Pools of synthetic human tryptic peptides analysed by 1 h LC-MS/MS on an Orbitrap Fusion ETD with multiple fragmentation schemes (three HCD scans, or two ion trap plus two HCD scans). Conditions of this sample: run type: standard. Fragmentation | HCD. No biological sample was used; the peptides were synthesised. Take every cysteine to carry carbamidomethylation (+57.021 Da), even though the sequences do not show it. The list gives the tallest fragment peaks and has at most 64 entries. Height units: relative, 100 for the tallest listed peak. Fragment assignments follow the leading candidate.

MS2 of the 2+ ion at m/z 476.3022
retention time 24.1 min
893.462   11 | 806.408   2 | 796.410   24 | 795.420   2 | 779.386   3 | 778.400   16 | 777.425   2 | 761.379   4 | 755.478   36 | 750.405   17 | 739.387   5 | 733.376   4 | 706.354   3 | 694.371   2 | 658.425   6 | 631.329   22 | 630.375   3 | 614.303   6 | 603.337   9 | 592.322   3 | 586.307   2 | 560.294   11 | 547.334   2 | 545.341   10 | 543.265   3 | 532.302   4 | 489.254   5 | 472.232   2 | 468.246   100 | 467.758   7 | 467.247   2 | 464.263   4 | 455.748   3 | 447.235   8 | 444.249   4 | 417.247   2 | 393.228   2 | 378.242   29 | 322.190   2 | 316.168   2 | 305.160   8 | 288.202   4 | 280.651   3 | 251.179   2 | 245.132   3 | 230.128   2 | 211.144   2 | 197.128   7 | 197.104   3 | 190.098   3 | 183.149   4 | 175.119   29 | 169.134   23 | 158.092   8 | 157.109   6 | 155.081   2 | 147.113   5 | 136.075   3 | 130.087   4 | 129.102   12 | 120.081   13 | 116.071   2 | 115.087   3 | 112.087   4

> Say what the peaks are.
- 175.12: y1
- 288.20: y2
- 417.25: y3
- 545.34: y4
- 658.43: y5
- 755.48: y6
- 378.24: y6^2
- 197.13: b2
- 157.11: y1-H2O
- 158.09: y1-NH3
- 169.13: a2
- 112.09: imm R-NH3

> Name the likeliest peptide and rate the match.
PVPLKELR (99%)
Probably mixed in: RGFQAAFR [z=2] - y2 322.19, y3 393.23, y4 464.26, b4 489.25, b5 560.29, y5 592.32, b6 631.33, y6 739.39, b7 778.40, y7 796.41